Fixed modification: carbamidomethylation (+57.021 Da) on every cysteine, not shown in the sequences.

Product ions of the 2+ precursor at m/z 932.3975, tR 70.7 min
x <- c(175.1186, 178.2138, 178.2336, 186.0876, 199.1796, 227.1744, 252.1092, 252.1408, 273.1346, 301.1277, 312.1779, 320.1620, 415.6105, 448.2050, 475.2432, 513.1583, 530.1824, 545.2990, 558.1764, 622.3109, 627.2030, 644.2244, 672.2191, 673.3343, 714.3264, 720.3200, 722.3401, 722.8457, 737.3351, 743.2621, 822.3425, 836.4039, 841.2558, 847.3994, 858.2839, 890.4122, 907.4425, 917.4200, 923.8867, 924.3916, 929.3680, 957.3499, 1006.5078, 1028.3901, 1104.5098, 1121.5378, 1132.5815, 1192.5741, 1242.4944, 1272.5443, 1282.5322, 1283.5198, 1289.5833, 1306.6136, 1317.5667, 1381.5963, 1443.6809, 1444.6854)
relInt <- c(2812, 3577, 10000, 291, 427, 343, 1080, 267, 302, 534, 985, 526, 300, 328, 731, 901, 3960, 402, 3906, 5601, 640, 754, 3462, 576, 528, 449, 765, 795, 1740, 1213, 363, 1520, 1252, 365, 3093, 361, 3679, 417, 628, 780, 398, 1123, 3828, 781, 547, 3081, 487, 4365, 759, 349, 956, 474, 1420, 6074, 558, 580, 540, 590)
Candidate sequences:
- CN[-17.0265]YHNADVAVDFYHR	75%
- anything else	25%
Observed mass: 1862.780 Da
Peaks accounted for:
mz,ion
175.1186,y1
186.0876,int(NA)
252.1092,int(HN)
273.1346,int(YH-28)
301.1277,int(YH)
312.1779,y2
475.2432,y3
530.1824,a4
558.1764,b4
622.3109,y4
644.2244,a5
672.2191,b5
722.3401,y12(2+)
722.8457,y12(2+) isotope
737.3351,y5
743.2621,b6
836.4039,y6
841.2558,b7-17
858.2839,b7
890.4122,y7-17
907.4425,y7
923.8867,precursor-17(2+)
924.3916,precursor-17(2+) isotope
957.3499,b8
1006.5078,y8
1028.3901,b9
1104.5098,y9-17
1121.5378,y9
1192.5741,y10
1242.4944,b11
1289.5833,y11-17
1306.6136,y11
1443.6809,y12
1444.6854,y12 isotope

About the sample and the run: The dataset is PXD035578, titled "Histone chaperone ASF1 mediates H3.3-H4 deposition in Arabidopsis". Origin (species): Arabidopsis thaliana. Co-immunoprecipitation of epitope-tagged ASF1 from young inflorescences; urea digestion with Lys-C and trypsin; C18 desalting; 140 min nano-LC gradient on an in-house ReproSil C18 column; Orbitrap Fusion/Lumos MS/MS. Sample details: strain: Col-0; method: IP-MS, 140 min gradient, Orbitrap. The peptides come from proteins digested with trypsin. The data were collected using HCD fragmentation.